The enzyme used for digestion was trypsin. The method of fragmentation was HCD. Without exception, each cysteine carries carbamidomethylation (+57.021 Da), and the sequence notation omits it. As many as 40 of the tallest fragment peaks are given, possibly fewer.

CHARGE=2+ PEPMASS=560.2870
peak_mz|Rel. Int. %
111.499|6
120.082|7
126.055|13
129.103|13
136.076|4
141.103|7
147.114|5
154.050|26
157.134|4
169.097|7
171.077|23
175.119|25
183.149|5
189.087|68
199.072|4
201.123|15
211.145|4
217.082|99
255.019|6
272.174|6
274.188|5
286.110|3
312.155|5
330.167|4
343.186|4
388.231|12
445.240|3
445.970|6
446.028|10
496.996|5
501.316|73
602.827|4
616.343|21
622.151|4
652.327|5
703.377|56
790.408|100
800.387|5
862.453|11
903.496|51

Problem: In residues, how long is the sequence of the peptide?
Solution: The peptide has 10 residues.

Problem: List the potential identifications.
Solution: SELSSDINVR [secure, 99%]

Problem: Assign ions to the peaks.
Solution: y1 = 175.119, y2 = 274.188, y3 = 388.231, y4 = 501.316, y5 = 616.343, y6 = 703.377, y7 = 790.408, y8 = 903.496, b2 = 217.082, b3 = 330.167, y6-18^2 = 343.186, b2-18 = 199.072, b3-18 = 312.155, a2 = 189.087, internal LS = 201.123

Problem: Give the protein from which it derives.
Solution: Transmembrane protein 131-like (TMEM131L, A2VDJ0), residues 1247 to 1256.

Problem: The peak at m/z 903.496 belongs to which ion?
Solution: The peak at m/z 903.496 belongs to y8, i.e. the last 8 residues (LSSDINVR), charge 1+.

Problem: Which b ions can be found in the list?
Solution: b2 and b3.

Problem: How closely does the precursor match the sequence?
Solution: The m/z should be 560.2857 in theory, so the error is +2.4 ppm.